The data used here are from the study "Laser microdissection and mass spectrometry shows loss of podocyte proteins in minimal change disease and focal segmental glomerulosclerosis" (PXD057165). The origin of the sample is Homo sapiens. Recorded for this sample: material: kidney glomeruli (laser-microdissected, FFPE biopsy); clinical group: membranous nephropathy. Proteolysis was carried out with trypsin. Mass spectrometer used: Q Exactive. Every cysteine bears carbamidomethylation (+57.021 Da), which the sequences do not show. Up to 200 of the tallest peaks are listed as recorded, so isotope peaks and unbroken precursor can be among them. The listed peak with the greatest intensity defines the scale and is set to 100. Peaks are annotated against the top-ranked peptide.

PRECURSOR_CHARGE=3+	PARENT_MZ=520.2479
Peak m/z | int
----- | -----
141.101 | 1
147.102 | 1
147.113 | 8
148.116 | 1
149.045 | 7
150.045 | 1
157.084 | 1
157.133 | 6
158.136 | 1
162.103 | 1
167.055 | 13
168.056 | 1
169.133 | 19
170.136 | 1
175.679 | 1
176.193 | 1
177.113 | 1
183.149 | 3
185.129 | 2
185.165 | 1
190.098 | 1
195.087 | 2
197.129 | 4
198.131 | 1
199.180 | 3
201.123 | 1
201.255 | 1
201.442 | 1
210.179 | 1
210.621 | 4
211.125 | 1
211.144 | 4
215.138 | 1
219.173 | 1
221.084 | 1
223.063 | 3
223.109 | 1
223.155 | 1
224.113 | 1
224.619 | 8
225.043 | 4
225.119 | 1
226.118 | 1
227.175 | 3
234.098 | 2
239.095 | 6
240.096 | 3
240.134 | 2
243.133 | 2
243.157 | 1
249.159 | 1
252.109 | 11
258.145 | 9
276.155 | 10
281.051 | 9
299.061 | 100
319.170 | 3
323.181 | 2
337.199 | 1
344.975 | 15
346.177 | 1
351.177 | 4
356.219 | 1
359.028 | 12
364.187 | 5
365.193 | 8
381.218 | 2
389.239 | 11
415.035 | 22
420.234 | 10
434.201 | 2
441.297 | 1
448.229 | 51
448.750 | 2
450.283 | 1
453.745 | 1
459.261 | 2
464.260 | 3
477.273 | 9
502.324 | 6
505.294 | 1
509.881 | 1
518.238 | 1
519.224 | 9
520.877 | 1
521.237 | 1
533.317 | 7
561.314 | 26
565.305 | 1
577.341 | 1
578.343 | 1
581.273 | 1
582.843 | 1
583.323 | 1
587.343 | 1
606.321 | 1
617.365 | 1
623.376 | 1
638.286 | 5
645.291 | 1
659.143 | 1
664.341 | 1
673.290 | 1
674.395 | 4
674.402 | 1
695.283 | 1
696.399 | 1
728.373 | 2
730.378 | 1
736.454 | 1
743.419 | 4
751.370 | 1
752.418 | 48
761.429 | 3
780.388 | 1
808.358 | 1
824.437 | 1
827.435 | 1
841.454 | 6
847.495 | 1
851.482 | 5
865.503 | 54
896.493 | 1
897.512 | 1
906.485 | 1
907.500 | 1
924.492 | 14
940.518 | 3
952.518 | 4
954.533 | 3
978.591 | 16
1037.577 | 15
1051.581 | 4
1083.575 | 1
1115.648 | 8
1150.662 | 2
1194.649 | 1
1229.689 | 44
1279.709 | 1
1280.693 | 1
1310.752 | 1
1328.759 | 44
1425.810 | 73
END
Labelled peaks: y(3) 319.170, y(4) 434.201, y(5) 581.273, y(6) 638.286, y(7) 751.370, y(12)++ 664.341, b(6) 695.283, b(7) 808.358
Proposed sequence: ACNLDVILGFDGSR with a sodium ion in place of a proton (+21.982 Da); the site is not settled
Reliability: very low, 25%
Observed mass: 1557.722 Da